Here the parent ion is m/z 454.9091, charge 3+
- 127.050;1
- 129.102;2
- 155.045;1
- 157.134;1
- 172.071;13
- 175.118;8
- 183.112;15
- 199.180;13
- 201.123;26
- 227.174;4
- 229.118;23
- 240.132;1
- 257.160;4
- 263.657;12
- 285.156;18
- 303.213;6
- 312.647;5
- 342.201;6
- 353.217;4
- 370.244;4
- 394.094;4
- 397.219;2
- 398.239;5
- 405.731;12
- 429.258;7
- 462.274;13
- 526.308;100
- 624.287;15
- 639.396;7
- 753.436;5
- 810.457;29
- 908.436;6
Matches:
  LDLLGNLPGS[Phospho]KR (99%)
Formula: C56H100N17O20P | Calculated mass: 1361.7068 Da | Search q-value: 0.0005 | Protein: Proliferation marker protein Ki-67 (MKI67, P46013) | Taxon: Homo sapiens | Order taken from the database: L1-D2, G5-L7, P8-S10
Identified fragments:
  172.071 internal GN
  175.118 y1
  199.180 internal LL-28
  201.123 a2
  227.174 internal LL
  229.118 b2
  263.657 y5-98^2
  285.156 internal LGN
  303.213 y2
  312.647 y5^2
  342.201 b3
  398.239 internal LLGN
  405.731 y8-98^2
  429.258 y4-98
  462.274 y9-98^2
  526.308 y5-98
  624.287 y5
  639.396 y6-98
  753.436 y7-98
  810.457 y8-98
  908.436 y8

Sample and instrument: The origin of the sample is Homo sapiens. Sample conditions: material: cancer cell line. enzyme=trypsin. Data were collected on Q Exactive Plus.